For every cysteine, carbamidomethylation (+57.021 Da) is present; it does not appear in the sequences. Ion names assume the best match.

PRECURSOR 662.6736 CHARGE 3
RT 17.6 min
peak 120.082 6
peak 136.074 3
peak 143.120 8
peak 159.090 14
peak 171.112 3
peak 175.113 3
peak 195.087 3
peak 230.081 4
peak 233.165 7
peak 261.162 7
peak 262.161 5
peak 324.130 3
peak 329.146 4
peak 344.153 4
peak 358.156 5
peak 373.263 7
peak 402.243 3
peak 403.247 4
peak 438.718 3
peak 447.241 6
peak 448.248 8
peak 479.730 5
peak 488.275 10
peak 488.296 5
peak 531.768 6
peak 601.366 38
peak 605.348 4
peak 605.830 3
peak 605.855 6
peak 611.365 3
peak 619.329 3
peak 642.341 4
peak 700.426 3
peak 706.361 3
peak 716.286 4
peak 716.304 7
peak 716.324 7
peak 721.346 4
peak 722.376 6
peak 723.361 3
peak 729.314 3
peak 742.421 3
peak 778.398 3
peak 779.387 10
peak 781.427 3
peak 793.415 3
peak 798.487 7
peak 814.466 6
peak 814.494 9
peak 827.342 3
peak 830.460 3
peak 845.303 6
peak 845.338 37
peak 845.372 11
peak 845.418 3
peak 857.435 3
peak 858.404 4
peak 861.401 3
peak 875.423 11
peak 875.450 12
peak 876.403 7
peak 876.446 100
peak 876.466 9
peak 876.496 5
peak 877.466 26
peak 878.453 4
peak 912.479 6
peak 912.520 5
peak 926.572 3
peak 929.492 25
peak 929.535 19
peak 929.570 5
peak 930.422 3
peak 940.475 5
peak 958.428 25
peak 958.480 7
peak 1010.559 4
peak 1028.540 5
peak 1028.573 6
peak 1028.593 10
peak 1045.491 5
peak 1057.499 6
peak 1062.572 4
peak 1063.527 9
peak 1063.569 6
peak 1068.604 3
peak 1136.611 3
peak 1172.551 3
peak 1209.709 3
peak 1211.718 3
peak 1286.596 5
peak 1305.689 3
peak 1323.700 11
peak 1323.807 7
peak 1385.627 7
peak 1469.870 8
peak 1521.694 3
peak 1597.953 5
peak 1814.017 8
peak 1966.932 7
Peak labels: y3 373.263; y4 488.275; y5 601.366; y6 700.426; y7 814.466; y8 929.492; y9 1028.573; b2 195.087; b3 358.156; b7 716.304; b8 845.338; b9 958.428; b10 1057.499; b13 1385.627; y8-NH3 912.479; y9-H2O 1010.559; b8-H2O 827.342; int(VDN) 329.146; imm Y 136.074
Best hit: GHYTEGAELVDNVLDVVR
How sure: firm, 99%
Mods: none
Molecular formula: C86H136N24O30
Calculated monoisotopic mass: 1984.9854 Da
Error: +6.8 ppm
Explained intensity: 27%
Backbone bonds with an ion: 11 of 17
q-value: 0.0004
Precursor neutral mass: 1984.999 Da
Residues the ladder does not order: G1-H2, T4-A7, V16-R18

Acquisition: Sample origin: Strongyloides stercoralis. The sample: material: infective third-stage larvae (iL3); time: 3 days agar plate culture; extract: RapiGest SF in TEAB lysate, tryptic digest. The peptides come from proteins digested with trypsin. The mass spectrometer used for acquisition was TripleTOF 5600.